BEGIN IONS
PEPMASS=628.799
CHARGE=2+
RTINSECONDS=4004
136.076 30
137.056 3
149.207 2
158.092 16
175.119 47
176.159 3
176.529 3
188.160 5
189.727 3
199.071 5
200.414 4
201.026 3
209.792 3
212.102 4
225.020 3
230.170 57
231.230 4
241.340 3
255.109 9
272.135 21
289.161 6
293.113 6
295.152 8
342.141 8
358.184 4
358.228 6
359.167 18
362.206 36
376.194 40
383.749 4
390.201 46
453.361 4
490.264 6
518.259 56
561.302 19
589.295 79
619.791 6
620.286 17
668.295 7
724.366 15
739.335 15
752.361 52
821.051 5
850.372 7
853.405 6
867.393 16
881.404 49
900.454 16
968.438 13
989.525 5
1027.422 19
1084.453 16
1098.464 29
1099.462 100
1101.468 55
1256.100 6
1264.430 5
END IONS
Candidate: [TMT6plex]-C[Carbamidomethyl]QAYESNR, 99%
Modifications: a TMT 6/10/11-plex tag on the N-terminus and carbamidomethylation on C1 | Theoretical neutral mass: 1255.5818 Da | Intensity explained: 67% | Backbone bonds with an ion: 7 of 7 | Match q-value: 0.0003 | Taxon: Homo sapiens
Fragment matches: 136.076 [immonium Y], 158.092 [y1-NH3], 175.119 [y1], 230.170 [cleaved tag], 272.135 [y2-NH3], 289.161 [y2], 293.113 [int(YE)], 358.184 [y3-H2O], 359.167 [y3-NH3], 362.206 [a1], 376.194 [y3], 390.201 [b1], 490.264 [a2], 518.259 [b2], 561.302 [a3], 589.295 [b3], 619.791 [precursor-H2O^2], 620.286 [precursor-NH3^2], 668.295 [y5], 724.366 [a4], 739.335 [y6], 752.361 [b4], 850.372 [y7-NH3], 853.405 [a5], 867.393 [y7], 881.404 [b5], 968.438 [b6]

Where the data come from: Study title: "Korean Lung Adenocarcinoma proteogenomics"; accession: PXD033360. Species: Homo sapiens. Recorded for this sample: material: lung tissue; clinical group: never-smoker lung adenocarcinoma without EGFR or ALK alteration; extract: tryptic peptides, high-pH reversed-phase fraction, global proteome; fraction: 10. The digest was prepared with trypsin. Setup: Q Exactive, HCD.